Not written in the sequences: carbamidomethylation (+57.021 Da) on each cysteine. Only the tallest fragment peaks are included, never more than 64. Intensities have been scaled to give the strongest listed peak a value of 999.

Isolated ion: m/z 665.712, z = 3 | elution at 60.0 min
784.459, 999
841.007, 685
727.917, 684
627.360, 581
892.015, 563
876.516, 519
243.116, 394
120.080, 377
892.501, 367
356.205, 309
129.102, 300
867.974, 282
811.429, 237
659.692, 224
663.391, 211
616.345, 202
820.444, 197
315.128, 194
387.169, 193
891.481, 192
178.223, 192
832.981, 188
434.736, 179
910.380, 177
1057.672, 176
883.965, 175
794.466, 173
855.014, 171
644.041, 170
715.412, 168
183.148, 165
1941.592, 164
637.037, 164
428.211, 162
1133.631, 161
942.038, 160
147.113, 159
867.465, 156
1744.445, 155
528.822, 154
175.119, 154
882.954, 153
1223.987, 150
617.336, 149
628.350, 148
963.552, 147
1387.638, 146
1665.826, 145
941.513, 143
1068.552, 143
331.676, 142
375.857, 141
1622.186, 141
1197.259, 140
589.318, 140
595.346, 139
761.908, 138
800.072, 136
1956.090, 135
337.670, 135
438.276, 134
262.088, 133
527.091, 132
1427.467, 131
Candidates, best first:
- GGEALLRELEVLVQDVVR | 0.90
Modifications: none
Chemical formula: C87H151N25O28
Share of listed intensity explained: 27%
Neutral mass: 1994.114 Da
Order not fixed by the main ion series: G1-E3, R7-E10, V11-L12, Q14-V17
Fragment matches:
y1: 175.119
b4: 315.128
b5: 428.211
y5: 616.345
y6: 715.412
y12++: 727.917
y13++: 784.459
y14++: 841.007
y15++: 876.516
b10: 1068.552

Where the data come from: Which fragmentation method? HCD. No biological sample was used; the peptides were synthesised.